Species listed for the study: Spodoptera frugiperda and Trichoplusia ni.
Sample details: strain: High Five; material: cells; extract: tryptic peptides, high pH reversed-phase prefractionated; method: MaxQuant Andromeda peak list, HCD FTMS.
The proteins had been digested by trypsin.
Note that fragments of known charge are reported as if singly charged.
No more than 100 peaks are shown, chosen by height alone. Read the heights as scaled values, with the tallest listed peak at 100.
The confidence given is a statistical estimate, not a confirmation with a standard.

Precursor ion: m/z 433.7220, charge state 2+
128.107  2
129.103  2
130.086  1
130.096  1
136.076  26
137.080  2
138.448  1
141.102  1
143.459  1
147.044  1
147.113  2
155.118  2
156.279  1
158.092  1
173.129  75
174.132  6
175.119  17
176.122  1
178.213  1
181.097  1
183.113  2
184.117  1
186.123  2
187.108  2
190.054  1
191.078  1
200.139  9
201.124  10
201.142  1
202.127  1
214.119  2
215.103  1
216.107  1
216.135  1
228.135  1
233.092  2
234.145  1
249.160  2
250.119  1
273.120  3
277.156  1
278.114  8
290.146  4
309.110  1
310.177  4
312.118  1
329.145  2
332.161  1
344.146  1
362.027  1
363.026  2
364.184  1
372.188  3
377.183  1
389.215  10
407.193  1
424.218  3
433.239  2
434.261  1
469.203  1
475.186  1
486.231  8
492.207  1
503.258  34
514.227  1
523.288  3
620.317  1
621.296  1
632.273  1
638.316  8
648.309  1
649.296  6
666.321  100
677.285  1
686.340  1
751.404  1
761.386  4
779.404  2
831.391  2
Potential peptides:
1) SLYNVDR, favoured
2) SIYNVDR, outside chance
I/L variants: identical fragment masses.
Assigned peaks (top candidate):
175.119 → y1+
290.146 → y2+
389.215 → y3+
503.258 → y4+
666.321 → y5+
779.404 → y6+
201.124 → b2+
364.184 → b3+
158.092 → y1-NH3+
273.120 → y2-NH3+
372.188 → y3-NH3+
486.231 → y4-NH3+
648.309 → y5-H2O+
649.296 → y5-NH3+
183.113 → b2-H2O+
173.129 → a2+
186.123 → int NV-CO
187.108 → int VD-CO
214.119 → int NV
215.103 → int VD
249.160 → int LY-CO
250.119 → int YN-CO
277.156 → int LY
278.114 → int YN
329.145 → int NVD
377.183 → int YNV
492.207 → int YNVD
136.076 → imm Y
137.080 → imm Y M+1
174.132 → a2+ M+1
176.122 → y1+ M+1
184.117 → b2-H2O+ M+1
202.127 → b2+ M+1
216.107 → int VD M+1